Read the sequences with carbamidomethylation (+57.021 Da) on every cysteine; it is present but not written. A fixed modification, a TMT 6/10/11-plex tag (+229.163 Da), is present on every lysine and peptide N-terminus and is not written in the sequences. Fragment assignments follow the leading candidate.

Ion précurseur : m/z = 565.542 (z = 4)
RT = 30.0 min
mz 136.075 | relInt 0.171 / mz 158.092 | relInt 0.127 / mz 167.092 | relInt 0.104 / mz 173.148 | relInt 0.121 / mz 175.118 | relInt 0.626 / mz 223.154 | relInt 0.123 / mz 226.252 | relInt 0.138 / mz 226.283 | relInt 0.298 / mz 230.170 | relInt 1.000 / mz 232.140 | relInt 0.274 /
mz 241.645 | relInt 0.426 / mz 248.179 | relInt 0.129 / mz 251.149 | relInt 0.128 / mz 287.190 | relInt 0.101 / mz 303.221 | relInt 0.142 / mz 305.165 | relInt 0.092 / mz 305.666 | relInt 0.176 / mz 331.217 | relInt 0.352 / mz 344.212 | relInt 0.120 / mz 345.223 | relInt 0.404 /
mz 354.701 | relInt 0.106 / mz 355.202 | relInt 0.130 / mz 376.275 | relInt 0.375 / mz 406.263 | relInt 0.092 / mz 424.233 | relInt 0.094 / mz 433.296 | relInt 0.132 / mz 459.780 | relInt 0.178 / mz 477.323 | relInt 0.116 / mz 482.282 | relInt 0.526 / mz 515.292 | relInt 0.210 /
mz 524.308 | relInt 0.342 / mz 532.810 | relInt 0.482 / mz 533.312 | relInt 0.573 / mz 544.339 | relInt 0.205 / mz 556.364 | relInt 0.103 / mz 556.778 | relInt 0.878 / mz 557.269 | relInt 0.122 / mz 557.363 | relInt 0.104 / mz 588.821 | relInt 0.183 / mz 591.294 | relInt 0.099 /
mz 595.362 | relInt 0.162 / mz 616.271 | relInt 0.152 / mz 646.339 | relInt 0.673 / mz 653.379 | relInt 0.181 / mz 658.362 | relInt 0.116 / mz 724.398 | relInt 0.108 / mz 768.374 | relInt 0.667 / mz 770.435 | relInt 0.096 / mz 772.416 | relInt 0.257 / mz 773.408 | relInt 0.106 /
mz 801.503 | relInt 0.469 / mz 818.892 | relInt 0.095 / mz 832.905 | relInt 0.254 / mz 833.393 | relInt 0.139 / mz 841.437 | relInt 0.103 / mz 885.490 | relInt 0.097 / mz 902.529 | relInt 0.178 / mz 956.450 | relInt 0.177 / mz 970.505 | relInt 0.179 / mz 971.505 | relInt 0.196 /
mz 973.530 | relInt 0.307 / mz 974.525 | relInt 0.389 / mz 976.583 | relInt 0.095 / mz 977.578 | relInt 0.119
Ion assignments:
  230.170 intact tag
  646.339 b7 2+
  768.374 b9 2+
  175.118 y1
  482.282 y4
  241.645 y4 2+
  345.223 y3
  524.308 b5 2+
  232.140 y2
  832.905 b10 2+
  588.821 b6 2+
  459.780 b4 2+
  595.362 y5
  158.092 y1-NH3
  724.398 y6
Possible sequences:
1. KTTEEEDEDELHIGR (very high, 99%)
Mods: only the fixed ones | Molecular formula: C89[13C]8H157N23[15N]2O36 | Calculated mass: 2258.1432 Da | Intensity explained: 39% | Bonds covered: 10 of 14 | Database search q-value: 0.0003 | From protein: Low-density lipoprotein receptor-related protein 8 (LRP8, Q14114) | Protein positions: 868-882 | Measured neutral mass: 2258.139 Da | Residues whose order the peaks leave open: K1-E4, E8-D9

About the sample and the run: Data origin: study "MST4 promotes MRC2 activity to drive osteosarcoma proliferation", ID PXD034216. The sample was obtained from Homo sapiens. Experimental condition: strain: SaOS-2; material: osteosarcoma cells; tmt mix: MST4 overexpression and empty vector control, three replicates each. Peptides were generated by digestion with trypsin. Tandem mass spectra were obtained on Orbitrap Fusion by means of HCD fragmentation.